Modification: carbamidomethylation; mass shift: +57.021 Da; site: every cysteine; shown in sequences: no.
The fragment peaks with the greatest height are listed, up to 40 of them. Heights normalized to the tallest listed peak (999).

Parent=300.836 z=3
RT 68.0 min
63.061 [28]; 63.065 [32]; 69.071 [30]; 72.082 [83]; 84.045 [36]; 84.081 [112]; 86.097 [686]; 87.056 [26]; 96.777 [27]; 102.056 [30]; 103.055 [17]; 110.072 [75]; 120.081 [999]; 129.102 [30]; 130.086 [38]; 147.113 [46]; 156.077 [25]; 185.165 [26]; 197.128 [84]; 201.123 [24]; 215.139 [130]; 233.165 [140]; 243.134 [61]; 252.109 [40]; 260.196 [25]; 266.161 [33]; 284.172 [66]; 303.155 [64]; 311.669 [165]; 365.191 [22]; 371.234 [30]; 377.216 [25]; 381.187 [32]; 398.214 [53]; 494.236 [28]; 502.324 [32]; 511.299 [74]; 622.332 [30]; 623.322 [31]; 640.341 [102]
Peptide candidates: {"FIELNHK": "almost certain, 99%"}
Bond coverage: 6 of 6; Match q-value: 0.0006; Observed mass: 899.486 Da
Annotation: {"F immonium": 120.081, "L/I immonium": 86.097, "y(5)-H2O 2+": 311.669, "a(2)": 233.165, "int. IE-CO": 215.139, "K-NH3 immonium": 84.081, "y(5)": 640.341, "H immonium": 110.072, "y(4)": 511.299, "y(2)": 284.172, "int. IE": 243.134, "y(3)": 398.214, "y(1)": 147.113, "int. NH": 252.109, "y(1)-NH3": 130.086, "E-H2O immonium": 84.045, "y(2)-H2O": 266.161, "y(3)-NH3": 381.187, "E immonium": 102.056, "y(5)-H2O": 622.332, "y(1)-H2O": 129.102, "int. ELNH": 494.236, "N immonium": 87.056, "y(6) 2+": 377.216, "int. LNH": 365.191}

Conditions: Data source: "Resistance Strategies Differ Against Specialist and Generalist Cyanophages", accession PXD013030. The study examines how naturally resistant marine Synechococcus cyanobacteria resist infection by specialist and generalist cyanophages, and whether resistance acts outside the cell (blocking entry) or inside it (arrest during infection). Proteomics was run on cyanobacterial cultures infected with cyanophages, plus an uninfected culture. enzyme=trypsin. Mass spectrometer: Q Exactive. Fragmentation method: HCD.